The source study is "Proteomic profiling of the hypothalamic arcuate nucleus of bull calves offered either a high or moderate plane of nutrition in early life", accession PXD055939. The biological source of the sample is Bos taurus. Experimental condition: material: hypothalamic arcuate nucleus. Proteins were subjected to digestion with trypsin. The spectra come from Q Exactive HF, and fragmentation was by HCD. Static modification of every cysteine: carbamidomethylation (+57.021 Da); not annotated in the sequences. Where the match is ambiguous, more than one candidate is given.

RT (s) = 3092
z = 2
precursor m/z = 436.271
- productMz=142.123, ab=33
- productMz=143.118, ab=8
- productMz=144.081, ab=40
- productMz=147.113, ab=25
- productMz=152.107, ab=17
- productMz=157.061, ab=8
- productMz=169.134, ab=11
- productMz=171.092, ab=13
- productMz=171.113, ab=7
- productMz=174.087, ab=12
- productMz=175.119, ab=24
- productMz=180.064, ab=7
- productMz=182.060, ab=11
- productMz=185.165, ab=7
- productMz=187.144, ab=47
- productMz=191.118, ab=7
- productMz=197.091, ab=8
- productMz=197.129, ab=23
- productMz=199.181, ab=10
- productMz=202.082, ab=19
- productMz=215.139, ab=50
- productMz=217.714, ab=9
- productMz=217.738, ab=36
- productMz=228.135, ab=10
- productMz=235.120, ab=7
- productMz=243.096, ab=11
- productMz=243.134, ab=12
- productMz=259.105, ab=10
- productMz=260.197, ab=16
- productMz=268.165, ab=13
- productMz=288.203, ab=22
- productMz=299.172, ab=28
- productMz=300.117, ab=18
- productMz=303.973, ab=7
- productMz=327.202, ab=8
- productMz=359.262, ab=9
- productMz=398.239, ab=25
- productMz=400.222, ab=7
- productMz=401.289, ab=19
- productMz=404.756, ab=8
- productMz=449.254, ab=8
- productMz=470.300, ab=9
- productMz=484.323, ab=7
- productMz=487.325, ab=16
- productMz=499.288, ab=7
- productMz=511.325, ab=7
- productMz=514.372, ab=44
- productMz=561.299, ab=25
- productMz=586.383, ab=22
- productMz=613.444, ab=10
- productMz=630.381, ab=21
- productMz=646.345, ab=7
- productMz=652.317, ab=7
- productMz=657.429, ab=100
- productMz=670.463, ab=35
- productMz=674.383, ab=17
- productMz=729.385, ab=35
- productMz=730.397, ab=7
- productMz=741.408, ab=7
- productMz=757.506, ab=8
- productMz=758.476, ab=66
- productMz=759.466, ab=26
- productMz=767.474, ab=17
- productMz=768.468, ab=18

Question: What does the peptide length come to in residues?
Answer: A total of 8 residues.

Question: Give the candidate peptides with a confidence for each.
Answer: NSGVIILR (prob. 99%)

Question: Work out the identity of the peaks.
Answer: 175.119 [y1] | 288.203 [y2] | 401.289 [y3] | 514.372 [y4] | 613.444 [y5] | 670.463 [y6] | 202.082 [b2] | 259.105 [b3] | 174.087 [a2]